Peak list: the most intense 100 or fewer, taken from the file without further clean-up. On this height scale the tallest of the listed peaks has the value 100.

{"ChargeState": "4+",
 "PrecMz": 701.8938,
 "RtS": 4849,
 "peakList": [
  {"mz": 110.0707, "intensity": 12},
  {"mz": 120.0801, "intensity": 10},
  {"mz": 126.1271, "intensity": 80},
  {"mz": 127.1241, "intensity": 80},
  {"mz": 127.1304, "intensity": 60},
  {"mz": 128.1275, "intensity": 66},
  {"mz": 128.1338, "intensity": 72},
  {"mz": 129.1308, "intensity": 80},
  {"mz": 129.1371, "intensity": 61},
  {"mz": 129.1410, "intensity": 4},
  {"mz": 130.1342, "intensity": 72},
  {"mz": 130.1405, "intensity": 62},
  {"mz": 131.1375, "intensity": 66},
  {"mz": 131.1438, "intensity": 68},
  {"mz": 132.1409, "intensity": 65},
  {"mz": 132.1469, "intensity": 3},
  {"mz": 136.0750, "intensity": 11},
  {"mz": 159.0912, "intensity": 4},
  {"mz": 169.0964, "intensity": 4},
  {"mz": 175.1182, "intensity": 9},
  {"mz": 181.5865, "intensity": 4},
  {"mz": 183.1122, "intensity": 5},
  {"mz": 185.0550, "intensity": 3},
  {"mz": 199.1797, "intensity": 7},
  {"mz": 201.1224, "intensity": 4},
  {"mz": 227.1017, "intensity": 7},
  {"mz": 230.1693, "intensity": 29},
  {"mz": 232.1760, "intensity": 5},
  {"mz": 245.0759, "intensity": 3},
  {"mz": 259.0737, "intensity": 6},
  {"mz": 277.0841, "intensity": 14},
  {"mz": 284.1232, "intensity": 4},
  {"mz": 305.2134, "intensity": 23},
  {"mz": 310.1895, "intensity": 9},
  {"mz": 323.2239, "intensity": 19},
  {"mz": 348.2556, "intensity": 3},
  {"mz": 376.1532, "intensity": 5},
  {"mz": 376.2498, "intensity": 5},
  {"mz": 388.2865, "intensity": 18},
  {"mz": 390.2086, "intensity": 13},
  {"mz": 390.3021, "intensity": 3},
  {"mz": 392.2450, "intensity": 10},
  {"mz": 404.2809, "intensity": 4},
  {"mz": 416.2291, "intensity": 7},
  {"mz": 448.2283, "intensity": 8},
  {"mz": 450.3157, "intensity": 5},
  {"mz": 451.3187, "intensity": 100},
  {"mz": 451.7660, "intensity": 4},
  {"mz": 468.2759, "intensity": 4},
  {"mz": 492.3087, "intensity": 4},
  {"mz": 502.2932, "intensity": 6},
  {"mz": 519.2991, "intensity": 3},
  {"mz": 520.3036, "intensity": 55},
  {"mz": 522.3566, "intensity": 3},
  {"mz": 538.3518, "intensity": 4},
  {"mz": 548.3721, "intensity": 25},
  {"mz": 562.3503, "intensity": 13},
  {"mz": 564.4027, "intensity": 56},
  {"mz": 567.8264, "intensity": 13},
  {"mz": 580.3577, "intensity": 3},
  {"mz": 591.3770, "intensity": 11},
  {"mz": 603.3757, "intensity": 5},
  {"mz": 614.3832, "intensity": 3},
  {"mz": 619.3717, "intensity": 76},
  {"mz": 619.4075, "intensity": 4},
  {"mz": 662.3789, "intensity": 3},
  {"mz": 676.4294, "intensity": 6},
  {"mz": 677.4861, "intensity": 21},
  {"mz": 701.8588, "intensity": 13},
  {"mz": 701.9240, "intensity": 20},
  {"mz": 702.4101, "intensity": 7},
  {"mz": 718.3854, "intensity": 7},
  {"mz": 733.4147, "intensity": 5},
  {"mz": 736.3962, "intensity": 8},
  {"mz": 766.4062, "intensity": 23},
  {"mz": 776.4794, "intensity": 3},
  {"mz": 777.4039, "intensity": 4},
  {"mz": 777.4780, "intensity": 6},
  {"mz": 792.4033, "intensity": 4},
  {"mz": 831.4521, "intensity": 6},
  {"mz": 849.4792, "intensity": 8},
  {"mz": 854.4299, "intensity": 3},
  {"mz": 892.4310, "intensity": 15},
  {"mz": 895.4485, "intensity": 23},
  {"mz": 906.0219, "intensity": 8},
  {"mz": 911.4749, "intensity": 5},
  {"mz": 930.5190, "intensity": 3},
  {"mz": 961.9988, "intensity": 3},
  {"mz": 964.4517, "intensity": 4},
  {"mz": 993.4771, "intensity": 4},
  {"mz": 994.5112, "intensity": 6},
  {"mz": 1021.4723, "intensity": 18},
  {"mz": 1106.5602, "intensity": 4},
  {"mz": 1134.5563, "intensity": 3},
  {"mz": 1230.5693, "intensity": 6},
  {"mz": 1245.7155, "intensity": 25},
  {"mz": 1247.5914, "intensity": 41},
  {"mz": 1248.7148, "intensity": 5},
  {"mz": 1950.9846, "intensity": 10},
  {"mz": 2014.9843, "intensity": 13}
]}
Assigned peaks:
- y1 +K(+304.21), 451.3187
- y2 +L, 564.4027
- y3 +I, 677.4861
- y11^2, 906.0219
- b1 +(+304.21)-S, 392.2450
- b2 +Q, 520.3036
- b3 +V, 619.3717
- b4 +M(+15.99), 766.4062
- b5 +E, 895.4485
- b6 +V, 994.5112
- b13, 2014.9843
- b2-H2O, 502.2932
- b4-CH4SO, 702.4101
- b5-CH4SO, 831.4521
- b6-CH4SO, 930.5190
- b13-CH4SO, 1950.9846
- a2, 492.3087
- a3, 591.3770
- internal DE, 245.0759
- internal M(+15.99)E-H2O, 259.0737
- internal M(+15.99)E, 277.0841
- internal VM(+15.99)E, 376.1532
- internal GGDK(+304.21), 662.3789
- internal K(+304.21)DDE, 792.4033
- tag ion, 305.2134
- reporter ion, 126.1271
- reporter ion, 127.1241
- reporter ion, 127.1304
- reporter ion, 128.1275
- reporter ion, 128.1338
- reporter ion, 129.1308
- reporter ion, 129.1371
- reporter ion, 129.1410
- reporter ion, 130.1342
- reporter ion, 130.1405
- reporter ion, 131.1375
- reporter ion, 131.1438
- reporter ion, 132.1409
- reporter ion, 132.1469
Rank 1: (+304.21)-SQVM(+15.99)EVGGDK(+304.21)DDEIILK(+304.21) (prob. 0.99)
Elemental formula: C103[13C]21H209N23[15N]6O40S
Error: +0.1 ppm
Explained intensity: 72%
Backbone bonds with an ion: 10 of 16
Protein's organism: Mus musculus

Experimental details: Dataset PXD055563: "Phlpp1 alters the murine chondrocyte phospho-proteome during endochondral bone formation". Organism: Mus musculus. Sample conditions: material: chondrocytes; extract: total protein (unenriched); fraction: 09. Proteins were proteolysed with trypsin. Instrument used: Orbitrap Fusion Lumos.